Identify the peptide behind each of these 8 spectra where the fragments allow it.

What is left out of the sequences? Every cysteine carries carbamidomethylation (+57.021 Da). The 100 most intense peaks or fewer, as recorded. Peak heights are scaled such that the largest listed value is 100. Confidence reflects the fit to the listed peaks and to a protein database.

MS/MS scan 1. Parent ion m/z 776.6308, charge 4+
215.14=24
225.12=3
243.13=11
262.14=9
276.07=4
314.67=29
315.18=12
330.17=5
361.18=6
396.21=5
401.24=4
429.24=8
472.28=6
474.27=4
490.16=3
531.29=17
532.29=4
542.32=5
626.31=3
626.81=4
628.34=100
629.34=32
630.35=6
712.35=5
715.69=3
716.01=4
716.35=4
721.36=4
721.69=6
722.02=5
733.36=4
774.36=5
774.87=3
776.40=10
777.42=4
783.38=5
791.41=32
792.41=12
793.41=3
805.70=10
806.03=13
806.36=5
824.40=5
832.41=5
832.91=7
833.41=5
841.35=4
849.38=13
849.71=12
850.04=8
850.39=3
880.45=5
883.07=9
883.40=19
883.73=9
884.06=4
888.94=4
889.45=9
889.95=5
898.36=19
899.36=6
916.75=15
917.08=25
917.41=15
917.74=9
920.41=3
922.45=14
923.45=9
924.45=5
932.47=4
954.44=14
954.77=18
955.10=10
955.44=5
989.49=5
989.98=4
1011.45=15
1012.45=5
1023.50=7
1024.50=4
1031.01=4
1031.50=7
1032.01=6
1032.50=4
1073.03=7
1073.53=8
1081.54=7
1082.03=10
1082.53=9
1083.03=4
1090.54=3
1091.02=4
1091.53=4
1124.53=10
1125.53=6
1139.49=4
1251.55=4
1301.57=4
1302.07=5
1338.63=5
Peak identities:
- y3, 361.18
- y4, 474.27
- y5, 531.29
- y6, 628.34
- y6^2+, 314.67
- y7, 791.41
- y7^2+, 396.21
- b2, 276.07
- b4, 490.16
- b14^2+, 832.41
- b15^2+, 888.94
- b16^2+, 932.47
- b18^2+, 989.49
- b15-17^2+, 880.45
- internal TVLS, 401.24
- y6^2+ isotope, 315.18
- y5 isotope, 532.29
- y6 isotope, 629.34
- y6 2nd isotope, 630.35
- y7 isotope, 792.41
- y7 2nd isotope, 793.41
- b14^2+ isotope, 832.91
- b14^2+ 2nd isotope, 833.41
Assignment: CDVDIRKDLYANTVLSGGSTM(ox)YPGIADR (0.90)
Mass error: +6.1 ppm
Backbone bonds with an ion: 11 of 27

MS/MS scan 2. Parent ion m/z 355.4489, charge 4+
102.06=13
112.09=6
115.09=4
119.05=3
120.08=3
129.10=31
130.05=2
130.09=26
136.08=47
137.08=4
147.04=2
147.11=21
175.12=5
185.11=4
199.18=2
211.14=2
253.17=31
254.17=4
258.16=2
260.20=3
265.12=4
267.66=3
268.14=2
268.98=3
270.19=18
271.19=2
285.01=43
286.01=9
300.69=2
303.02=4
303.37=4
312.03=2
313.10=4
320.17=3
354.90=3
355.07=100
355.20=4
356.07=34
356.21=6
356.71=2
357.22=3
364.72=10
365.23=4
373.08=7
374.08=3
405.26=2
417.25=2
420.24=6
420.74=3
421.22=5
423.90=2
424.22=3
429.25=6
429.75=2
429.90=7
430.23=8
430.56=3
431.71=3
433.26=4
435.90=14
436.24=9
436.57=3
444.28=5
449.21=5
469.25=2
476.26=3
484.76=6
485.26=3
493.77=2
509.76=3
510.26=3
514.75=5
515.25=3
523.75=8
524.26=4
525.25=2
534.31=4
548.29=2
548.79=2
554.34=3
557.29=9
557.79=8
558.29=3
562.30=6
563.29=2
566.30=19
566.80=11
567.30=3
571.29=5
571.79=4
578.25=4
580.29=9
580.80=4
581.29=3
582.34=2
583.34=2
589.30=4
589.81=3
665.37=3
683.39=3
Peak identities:
- y1, 147.11
- y2, 260.20
- y4, 444.28
- y5^2+, 300.69
- y6^2+, 364.72
- y7^2+, 429.25
- y8^2+, 493.77
- y10^3+, 435.90
- b2, 270.19
- b3, 433.26
- b4, 562.30
- b9^2+, 580.29
- y1-18, 129.10
- y1-17, 130.09
- y7-18^2+, 420.24
- y8-18^2+, 484.76
- y9-18^2+, 566.30
- b2-17, 253.17
- b9-18^2+, 571.29
- a3, 405.26
- a4, 534.31
- internal RY, 320.17
- internal RYE, 449.21
- internal QRPS, 469.25
- internal RYEE, 578.25
- immonium E, 102.06
- immonium R-17, 112.09
- immonium Y, 136.08
- immonium Y isotope, 137.08
- b2-17 isotope, 254.17
- b2 isotope, 271.19
- y6^2+ isotope, 365.23
- y7-18^2+ isotope, 420.74
- y7^2+ isotope, 429.75
- y10^3+ isotope, 436.24
- y10^3+ 2nd isotope, 436.57
- y8-18^2+ isotope, 485.26
- y9-18^2+ isotope, 566.80
- y9-18^2+ 2nd isotope, 567.30
- b9-18^2+ isotope, 571.79
- b9^2+ isotope, 580.80
Assignment: IRYEEQRPSLK (0.99)
Mass error: -0.9 ppm
Backbone bonds with an ion: 9 of 10

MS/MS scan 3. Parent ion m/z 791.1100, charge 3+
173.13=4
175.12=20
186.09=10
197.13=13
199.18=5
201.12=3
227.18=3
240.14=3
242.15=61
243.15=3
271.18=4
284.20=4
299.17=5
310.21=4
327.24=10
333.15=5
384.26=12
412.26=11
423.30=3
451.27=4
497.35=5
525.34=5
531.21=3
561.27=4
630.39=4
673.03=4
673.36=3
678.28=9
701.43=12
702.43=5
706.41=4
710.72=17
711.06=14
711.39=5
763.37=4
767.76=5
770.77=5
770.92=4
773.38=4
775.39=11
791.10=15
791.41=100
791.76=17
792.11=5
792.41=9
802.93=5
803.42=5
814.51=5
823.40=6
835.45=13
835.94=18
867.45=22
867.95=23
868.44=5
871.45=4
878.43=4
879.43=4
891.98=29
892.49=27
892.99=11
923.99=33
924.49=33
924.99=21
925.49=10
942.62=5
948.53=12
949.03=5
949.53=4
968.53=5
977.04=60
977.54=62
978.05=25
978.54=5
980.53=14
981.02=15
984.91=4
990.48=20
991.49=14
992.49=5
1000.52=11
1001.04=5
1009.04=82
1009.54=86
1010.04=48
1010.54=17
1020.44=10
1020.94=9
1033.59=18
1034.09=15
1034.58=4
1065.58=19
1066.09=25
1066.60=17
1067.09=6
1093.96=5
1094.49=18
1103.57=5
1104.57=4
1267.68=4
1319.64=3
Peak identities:
- y1, 175.12
- y5, 630.39
- y6, 701.43
- y7, 814.51
- y8, 942.62
- y13^2+, 802.93
- y14^2+, 867.45
- y15^2+, 923.99
- y16^2+, 980.53
- y17^2+, 1009.04
- y18^2+, 1065.58
- y18^3+, 710.72
- b3, 242.15
- b5, 412.26
- b6, 525.34
- b15^2+, 835.94
- b16^2+, 871.45
- y13-64^2+, 770.92
- y14-64^2+, 835.45
- y15-64^2+, 891.98
- y16-64^2+, 948.53
- y17-64^2+, 977.04
- y17-17^2+, 1000.52
- a5, 384.26
- a6, 497.35
- prec^3+, 791.10
- internal LL-28, 199.18
- internal LL, 227.18
- internal GLL, 284.20
- b3 isotope, 243.15
- y6 isotope, 702.43
- y18^3+ isotope, 711.06
- y18^3+ 2nd isotope, 711.39
- y14^2+ isotope, 867.95
- y15-64^2+ isotope, 892.49
- y15-64^2+ 2nd isotope, 892.99
- y15^2+ isotope, 924.49
- y15^2+ 2nd isotope, 924.99
- y15^2+ 3rd isotope, 925.49
- y16-64^2+ isotope, 949.03
- y16-64^2+ 2nd isotope, 949.53
- y17-64^2+ isotope, 977.54
- y17-64^2+ 2nd isotope, 978.05
- y17-64^2+ 3rd isotope, 978.54
- y17^2+ isotope, 1009.54
- y17^2+ 2nd isotope, 1010.04
- y17^2+ 3rd isotope, 1010.54
- y18^2+ isotope, 1066.09
- y18^2+ 2nd isotope, 1066.60
Assignment: AGLLGLLEEM(ox)RDDKLAQLITR (0.90)
Mass error: +5.9 ppm
Backbone bonds with an ion: 11 of 20

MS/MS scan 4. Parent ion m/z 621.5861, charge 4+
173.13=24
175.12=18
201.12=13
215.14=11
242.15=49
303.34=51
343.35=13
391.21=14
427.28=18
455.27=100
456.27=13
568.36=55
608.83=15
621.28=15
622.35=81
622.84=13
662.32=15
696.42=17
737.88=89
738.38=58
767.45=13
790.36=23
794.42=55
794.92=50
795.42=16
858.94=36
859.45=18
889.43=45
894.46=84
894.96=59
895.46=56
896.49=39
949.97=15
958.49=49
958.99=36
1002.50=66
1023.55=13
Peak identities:
- y1, 175.12
- y5, 662.32
- y10^2+, 608.83
- y12^2+, 737.88
- y13^2+, 794.42
- y14^2+, 858.94
- y15^2+, 894.46
- y16^2+, 958.49
- b4, 455.27
- b5, 568.36
- b6, 696.42
- b7, 767.45
- b8, 896.49
- y16-17^2+, 949.97
- a4, 427.28
- internal TL, 215.14
- internal LQ, 242.15
- b4 isotope, 456.27
- y12^2+ isotope, 738.38
- y13^2+ isotope, 794.92
- y13^2+ 2nd isotope, 795.42
- y15^2+ isotope, 894.96
- y15^2+ 2nd isotope, 895.46
- y16^2+ isotope, 958.99
Assignment: RANLLQAEIEELRATLEQTER (0.90)
Mass error: +0.5 ppm
Backbone bonds with an ion: 9 of 20

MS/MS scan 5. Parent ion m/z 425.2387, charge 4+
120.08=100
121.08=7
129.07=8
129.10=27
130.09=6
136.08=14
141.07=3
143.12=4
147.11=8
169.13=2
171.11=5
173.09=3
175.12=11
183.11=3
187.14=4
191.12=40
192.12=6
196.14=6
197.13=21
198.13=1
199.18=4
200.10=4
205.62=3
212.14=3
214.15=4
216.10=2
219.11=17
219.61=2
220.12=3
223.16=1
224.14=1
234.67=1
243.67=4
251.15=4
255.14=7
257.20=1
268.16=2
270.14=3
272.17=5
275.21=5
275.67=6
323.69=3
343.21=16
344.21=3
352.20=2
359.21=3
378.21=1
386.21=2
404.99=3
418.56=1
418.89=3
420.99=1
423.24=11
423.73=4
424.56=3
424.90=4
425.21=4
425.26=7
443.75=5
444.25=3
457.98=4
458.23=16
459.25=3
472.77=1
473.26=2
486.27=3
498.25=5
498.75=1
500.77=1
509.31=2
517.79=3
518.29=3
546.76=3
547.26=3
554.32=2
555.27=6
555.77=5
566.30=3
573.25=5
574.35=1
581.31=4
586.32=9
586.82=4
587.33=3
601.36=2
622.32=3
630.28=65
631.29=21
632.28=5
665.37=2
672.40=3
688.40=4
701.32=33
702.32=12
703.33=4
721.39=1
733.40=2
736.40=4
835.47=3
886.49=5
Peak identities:
- y1, 147.11
- y2, 275.21
- y4^2+, 275.67
- y5, 665.37
- y6, 736.40
- y7, 835.47
- y9^2+, 517.79
- y10^2+, 586.32
- y13^3+, 486.27
- y1-18, 129.10
- y1-17, 130.09
- y2-18, 257.20
- y4-64^2+, 243.67
- y5-64, 601.36
- y10-64^2+, 554.32
- b2-18, 224.14
- b5-18, 509.31
- b6-18^2+, 323.69
- b7-18^2+, 359.21
- b8-18^2+, 423.24
- b9-18^2+, 472.77
- b9-17^2+, 473.26
- b11-17^2+, 566.30
- a2, 214.15
- prec-17^4+, 420.99
- b8-18^2+ isotope, 423.73
- y9^2+ isotope, 518.29
- y10^2+ isotope, 586.82
Assignment: QIATLHAQVADM(ox)KKK (0.90)
Mass error: -2.2 ppm
Backbone bonds with an ion: 9 of 14

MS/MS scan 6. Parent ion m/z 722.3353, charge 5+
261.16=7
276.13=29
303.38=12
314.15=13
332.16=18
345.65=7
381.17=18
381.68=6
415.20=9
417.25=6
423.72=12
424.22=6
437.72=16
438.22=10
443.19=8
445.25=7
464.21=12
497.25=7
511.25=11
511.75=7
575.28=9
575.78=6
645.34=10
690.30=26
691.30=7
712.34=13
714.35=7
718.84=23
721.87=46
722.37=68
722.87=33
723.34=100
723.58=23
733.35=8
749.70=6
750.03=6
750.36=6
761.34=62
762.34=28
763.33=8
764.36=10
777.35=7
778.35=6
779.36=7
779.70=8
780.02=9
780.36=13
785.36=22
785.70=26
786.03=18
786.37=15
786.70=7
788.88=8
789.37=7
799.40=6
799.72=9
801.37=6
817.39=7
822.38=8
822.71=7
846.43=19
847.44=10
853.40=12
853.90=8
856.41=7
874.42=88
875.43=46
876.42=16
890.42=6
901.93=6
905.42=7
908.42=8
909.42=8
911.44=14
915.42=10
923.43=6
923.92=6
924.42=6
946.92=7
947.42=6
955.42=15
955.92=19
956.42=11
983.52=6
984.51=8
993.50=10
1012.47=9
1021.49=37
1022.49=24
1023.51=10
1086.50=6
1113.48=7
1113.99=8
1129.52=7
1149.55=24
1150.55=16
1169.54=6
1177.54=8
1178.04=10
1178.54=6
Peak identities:
- b3, 464.21
- b5, 690.30
- b5^2+, 345.65
- b6, 761.34
- b6^2+, 381.17
- b7, 874.42
- b7^2+, 437.72
- b8, 1021.49
- b8^2+, 511.25
- b9, 1149.55
- b9^2+, 575.28
- b12^2+, 777.35
- b7-18, 856.41
- b14-18^2+, 853.40
- a6, 733.35
- a7, 846.43
- a8, 993.50
- b6^2+ isotope, 381.68
- b7^2+ isotope, 438.22
- b8^2+ isotope, 511.75
- b9^2+ isotope, 575.78
- b6 isotope, 762.34
- a7 isotope, 847.44
- b14-18^2+ isotope, 853.90
- b7 isotope, 875.43
- b7 2nd isotope, 876.42
- b8 isotope, 1022.49
- b8 2nd isotope, 1023.51
- b9 isotope, 1150.55
Assignment: FRCPEALFQPCFLGMESCGIHETTFNSIMK (0.60)

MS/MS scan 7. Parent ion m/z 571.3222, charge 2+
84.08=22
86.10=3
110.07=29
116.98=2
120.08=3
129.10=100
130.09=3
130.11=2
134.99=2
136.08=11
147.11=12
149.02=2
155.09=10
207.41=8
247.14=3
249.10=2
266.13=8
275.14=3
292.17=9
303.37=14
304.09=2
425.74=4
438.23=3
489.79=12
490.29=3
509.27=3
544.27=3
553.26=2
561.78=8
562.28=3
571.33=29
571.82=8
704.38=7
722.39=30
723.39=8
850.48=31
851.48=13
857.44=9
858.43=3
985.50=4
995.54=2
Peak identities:
- y1, 147.11
- y4, 438.23
- y5, 509.27
- y8, 722.39
- y9, 850.48
- y9^2+, 425.74
- y10^2+, 489.79
- b2, 292.17
- b10, 995.54
- y1-18, 129.10
- y1-17, 130.09
- y8-18, 704.38
- b2-17, 275.14
- prec^2+, 571.33
- immonium K-17, 84.08
- immonium F, 120.08
- immonium Y, 136.08
- y1-18 isotope, 130.11
- y10^2+ isotope, 490.29
- prec^2+ isotope, 571.82
- y8 isotope, 723.39
- y9 isotope, 851.48
Assignment: YKKGGVASGFK (0.99)
Mass error: +0.6 ppm
Backbone bonds with an ion: 6 of 10

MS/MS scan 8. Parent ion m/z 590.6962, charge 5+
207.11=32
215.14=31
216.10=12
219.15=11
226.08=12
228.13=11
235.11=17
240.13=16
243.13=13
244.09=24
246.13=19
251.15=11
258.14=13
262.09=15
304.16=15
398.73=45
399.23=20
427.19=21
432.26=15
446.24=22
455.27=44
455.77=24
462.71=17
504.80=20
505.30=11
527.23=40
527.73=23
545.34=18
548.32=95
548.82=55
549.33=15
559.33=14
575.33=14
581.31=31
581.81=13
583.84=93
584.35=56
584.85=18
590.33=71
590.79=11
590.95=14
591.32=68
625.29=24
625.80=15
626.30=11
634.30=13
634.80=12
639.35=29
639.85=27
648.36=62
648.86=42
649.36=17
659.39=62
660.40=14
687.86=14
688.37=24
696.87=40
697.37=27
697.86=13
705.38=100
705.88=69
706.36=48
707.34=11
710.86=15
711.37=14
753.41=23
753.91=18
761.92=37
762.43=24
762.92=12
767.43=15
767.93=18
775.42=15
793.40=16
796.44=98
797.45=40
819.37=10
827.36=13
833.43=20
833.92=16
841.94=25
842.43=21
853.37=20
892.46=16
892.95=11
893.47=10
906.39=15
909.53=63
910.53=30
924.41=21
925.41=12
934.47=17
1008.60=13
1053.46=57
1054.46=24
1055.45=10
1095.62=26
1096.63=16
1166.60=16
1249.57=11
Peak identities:
- y2, 304.16
- y3, 432.26
- y4, 545.34
- y5, 659.39
- y6, 796.44
- y6^2+, 398.73
- y7, 909.53
- y7^2+, 455.27
- y8, 1008.60
- y8^2+, 504.80
- y9, 1095.62
- y9^2+, 548.32
- y10^2+, 583.84
- y11^2+, 648.36
- y12^2+, 705.38
- y13^2+, 761.92
- y14^2+, 841.94
- y15^2+, 892.46
- b2, 235.11
- b7, 853.37
- b7^2+, 427.19
- b8, 924.41
- b8^2+, 462.71
- b9, 1053.46
- b9^2+, 527.23
- b11^2+, 634.30
- y11-18^2+, 639.35
- y12-17^2+, 696.87
- y13-17^2+, 753.41
- y14-17^2+, 833.43
- b11-18, 1249.57
- b11-18^2+, 625.29
- b14-17^2+, 819.37
- a2, 207.11
- internal LT, 215.14
- internal NE-28, 216.10
- internal NE-18, 226.08
- internal LN, 228.13
- internal KE-18, 240.13
- internal EL, 243.13
- internal NE, 244.09
- internal LH, 251.15
- internal KE, 258.14
- internal TC, 262.09
- y6^2+ isotope, 399.23
- y7^2+ isotope, 455.77
- y8^2+ isotope, 505.30
- b9^2+ isotope, 527.73
- y9^2+ isotope, 548.82
- y9^2+ 2nd isotope, 549.33
- y10^2+ isotope, 584.35
- y10^2+ 2nd isotope, 584.85
- b11^2+ isotope, 634.80
- y11-18^2+ isotope, 639.85
- y11^2+ isotope, 648.86
- y11^2+ 2nd isotope, 649.36
- y12-17^2+ isotope, 697.37
- y12^2+ isotope, 705.88
- y13-17^2+ isotope, 753.91
- y13^2+ isotope, 762.43
- y6 isotope, 797.45
- y14-17^2+ isotope, 833.92
- y14^2+ isotope, 842.43
- y7 isotope, 910.53
- b8 isotope, 925.41
- b9 isotope, 1054.46
- b9 2nd isotope, 1055.45
- y9 isotope, 1096.63
Assignment: FSKVEDM(ox)AELTCLNEASVLHNLKER (0.99)
Mass error: +2.5 ppm
Backbone bonds with an ion: 18 of 24

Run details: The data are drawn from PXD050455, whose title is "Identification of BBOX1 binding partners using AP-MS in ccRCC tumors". This one is from Homo sapiens. Sample details: material: cell-derived xenograft tumor; extract: HA-agarose immunoprecipitate, tryptic digest. Protein digestion was performed with trypsin. How were the spectra acquired? On Q Exactive HF, using HCD.